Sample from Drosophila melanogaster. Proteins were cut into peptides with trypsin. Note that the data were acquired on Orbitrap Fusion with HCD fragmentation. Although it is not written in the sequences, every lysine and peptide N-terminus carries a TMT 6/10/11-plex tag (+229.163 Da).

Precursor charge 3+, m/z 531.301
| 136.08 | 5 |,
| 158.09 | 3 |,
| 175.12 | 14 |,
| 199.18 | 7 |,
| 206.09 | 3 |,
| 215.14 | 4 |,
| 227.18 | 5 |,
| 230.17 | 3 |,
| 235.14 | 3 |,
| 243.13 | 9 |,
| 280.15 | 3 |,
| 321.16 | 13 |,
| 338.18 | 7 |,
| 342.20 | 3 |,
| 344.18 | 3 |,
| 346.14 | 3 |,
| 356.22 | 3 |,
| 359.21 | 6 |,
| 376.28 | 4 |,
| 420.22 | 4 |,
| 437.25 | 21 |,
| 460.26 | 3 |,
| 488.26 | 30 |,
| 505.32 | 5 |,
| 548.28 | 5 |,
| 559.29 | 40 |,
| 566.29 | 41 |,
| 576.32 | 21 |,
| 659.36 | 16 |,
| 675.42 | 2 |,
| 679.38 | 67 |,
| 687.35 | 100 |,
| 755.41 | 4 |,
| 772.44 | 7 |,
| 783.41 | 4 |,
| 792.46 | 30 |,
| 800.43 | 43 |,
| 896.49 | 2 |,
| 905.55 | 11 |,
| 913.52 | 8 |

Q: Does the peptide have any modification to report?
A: Modifications to report: none.

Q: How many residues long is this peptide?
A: 11 residues in total.

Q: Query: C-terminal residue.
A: Arginine (R)

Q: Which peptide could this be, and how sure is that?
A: EEAQLLLEVYR
ID confidence: high
Lower-ranked matches: none close

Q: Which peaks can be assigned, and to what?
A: 175.12 (y1), 338.18 (y2), 437.25 (y3), 566.29 (y4), 679.38 (y5), 792.46 (y6), 905.55 (y7), 359.21 (b1), 488.26 (b2), 559.29 (b3), 687.35 (b4), 800.43 (b5), 913.52 (b6), 158.09 (y1-NH3), 321.16 (y2-NH3), 420.22 (y3-NH3), 548.28 (y4-H2O), 783.41 (b5-NH3), 896.49 (b6-NH3), 460.26 (a2), 659.36 (a4), 772.44 (a5), 199.18 (LL-CO internal), 215.14 (LE-CO internal), 227.18 (LL internal), 243.13 (LE internal), 342.20 (LEV internal), 356.22 (LLE internal), 136.08 (Y immonium), 230.17 (tag ion)

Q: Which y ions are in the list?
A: y1, y2, y3, y4, y5, y6 and y7.

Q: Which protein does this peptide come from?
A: Putative peptidyl-prolyl cis-trans isomerase dodo (dod, P54353), residues 86 to 96.

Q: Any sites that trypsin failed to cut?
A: The peptide contains none.

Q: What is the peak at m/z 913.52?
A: At m/z 913.52: b6, corresponding to the first 6 residues (EEAQLL), charge 1+.